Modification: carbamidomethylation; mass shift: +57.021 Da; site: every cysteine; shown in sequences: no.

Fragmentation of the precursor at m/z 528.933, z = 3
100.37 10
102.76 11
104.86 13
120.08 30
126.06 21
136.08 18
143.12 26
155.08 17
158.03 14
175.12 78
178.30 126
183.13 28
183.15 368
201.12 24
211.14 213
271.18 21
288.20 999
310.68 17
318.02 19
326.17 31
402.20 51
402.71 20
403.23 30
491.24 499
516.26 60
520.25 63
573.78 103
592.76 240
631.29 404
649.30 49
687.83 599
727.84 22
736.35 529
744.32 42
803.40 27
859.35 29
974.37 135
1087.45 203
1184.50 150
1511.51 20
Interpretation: LPLDDLDREDDIR
How sure: 99%
Alternatives: none in contention
PTMs: none
Formula: C66H109N19O26
Intensity explained: 76%
Bond coverage: 9 of 12
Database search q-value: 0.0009
Observed mass: 1583.777 Da
Order taken from the database: L6-D7, R8-D10
Assigned peaks: {"y1 +R": 175.12, "y2 +I": 288.20, "y3 +D": 403.23, "y6 +RED": 803.40, "y6++": 402.20, "y8++ +LD": 516.26, "y9++ +D": 573.78, "y10++ +D": 631.29, "y11++ +L": 687.83, "y12++ +P": 736.35, "y12+++": 491.24, "b2 +LP": 211.14, "b11++": 649.30, "y2-NH3": 271.18, "y12-NH3++": 727.84, "a2": 183.15, "internal PLD": 326.17}

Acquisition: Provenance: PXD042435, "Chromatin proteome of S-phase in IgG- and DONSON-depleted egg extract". The biological source of the sample is Xenopus laevis. Experimental condition: material: egg extract replicating chromatin; fraction: band 06. The proteins had been digested by trypsin. Measurements were performed with Orbitrap Fusion Lumos as the instrument.